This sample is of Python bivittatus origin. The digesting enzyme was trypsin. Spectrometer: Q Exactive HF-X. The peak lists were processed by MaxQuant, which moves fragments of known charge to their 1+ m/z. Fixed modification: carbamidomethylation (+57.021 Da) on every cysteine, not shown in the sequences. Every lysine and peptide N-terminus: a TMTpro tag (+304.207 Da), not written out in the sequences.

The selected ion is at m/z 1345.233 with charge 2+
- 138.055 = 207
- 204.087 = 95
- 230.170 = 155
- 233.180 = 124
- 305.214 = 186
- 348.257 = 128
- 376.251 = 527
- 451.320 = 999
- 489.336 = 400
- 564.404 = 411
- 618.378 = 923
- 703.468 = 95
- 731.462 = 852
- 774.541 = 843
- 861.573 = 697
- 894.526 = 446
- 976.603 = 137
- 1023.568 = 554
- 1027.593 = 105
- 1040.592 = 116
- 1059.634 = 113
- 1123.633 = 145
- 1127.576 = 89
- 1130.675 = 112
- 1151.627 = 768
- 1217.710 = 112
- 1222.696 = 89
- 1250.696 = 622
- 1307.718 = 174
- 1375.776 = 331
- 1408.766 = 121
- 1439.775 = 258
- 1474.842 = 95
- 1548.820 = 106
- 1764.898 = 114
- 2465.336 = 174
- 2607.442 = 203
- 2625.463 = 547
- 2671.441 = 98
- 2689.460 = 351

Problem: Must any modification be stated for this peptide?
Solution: Yes, specifically oxidation on M13.

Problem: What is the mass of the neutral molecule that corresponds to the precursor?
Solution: Taking the proton mass 1.00728 off the m/z and then multiplying by 2 gives 2688.451 Da.

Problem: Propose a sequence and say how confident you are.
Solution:
1. AIEIYEQVGTSAM(+15.99)DSPLLK (confidence 99%)

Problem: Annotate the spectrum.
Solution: 451.320: y1, 618.378: b3, 731.462: b4, 774.541: y4, 1151.627: b7, 861.573: y5, 1250.696: b8, 1023.568: b6, 376.251: b1, 894.526: b5, 564.404: y2, 489.336: b2, 2689.460: prec, 1375.776: y11-CH4SO, 1439.775: y11, 305.214: intact tag, 1307.718: b9, 1123.633: y7, 976.603: y6, 348.257: a1, 1408.766: b10, 1764.898: b14-CH4SO, 1059.634: y7-CH4SO, 1217.710: y9-CH4SO, 1130.675: y8-CH4SO, 1548.820: b12-H2O, 703.468: a4, 1474.842: y12-CH4SO, 1222.696: a8

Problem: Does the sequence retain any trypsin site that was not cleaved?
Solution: Missed sites: 0.